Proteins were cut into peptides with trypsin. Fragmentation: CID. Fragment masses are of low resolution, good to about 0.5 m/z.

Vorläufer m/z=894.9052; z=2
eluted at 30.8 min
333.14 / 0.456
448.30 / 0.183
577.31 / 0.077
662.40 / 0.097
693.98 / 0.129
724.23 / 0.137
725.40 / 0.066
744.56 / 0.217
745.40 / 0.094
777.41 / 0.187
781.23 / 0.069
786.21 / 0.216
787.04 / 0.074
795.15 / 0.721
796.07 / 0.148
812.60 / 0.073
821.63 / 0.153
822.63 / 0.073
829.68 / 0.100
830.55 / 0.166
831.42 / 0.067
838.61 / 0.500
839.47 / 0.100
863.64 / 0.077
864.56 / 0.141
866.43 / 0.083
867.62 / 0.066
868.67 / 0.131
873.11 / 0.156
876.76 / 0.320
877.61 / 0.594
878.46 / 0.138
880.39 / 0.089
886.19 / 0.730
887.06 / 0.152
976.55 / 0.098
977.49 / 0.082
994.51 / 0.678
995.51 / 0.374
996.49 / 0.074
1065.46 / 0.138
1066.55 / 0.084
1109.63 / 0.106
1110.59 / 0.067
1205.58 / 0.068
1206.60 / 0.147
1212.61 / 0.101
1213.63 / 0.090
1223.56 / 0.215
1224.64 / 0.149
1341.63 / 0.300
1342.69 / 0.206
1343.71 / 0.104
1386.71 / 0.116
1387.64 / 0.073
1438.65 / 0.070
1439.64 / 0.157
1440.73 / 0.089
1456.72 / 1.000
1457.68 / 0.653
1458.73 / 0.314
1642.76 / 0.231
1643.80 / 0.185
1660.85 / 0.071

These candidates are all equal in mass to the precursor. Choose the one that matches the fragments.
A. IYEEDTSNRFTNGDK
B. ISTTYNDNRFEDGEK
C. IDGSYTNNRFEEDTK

B: ISTTYNDNRFEDGEK. b and y ions with a match: 3 for A, 19 for B and 4 for C.

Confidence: high, 99%
What each peak is:
1456.72,b12+
886.19,prec-H2O++
795.15,y13++
994.51,y8+
1457.68,b12+ isotope
838.61,y14++
333.14,y3+
995.51,y8+ isotope
1341.63,b11+
1642.76,b14+
744.56,y12++
1223.56,y10+
1342.69,b11+ isotope
777.41,b7-H2O+
1643.80,b14+ isotope
448.30,y4+
1439.64,b12-NH3+
1224.64,y10+ isotope
1206.60,y10-NH3+
1065.46,b9+
724.23,y6+
693.98,y11++
1386.71,y11+
1109.63,y9+
1212.61,b10+
976.55,y8-H2O+
662.40,b6-H2O+
1213.63,b10+ isotope
1440.73,b12-NH3+ isotope
880.39,y7+
1066.55,b9+ isotope
577.31,y5+
1387.64,y11+ isotope
1438.65,b12-H2O+
1205.58,y10-H2O+
1110.59,y9+ isotope
725.40,y6+ isotope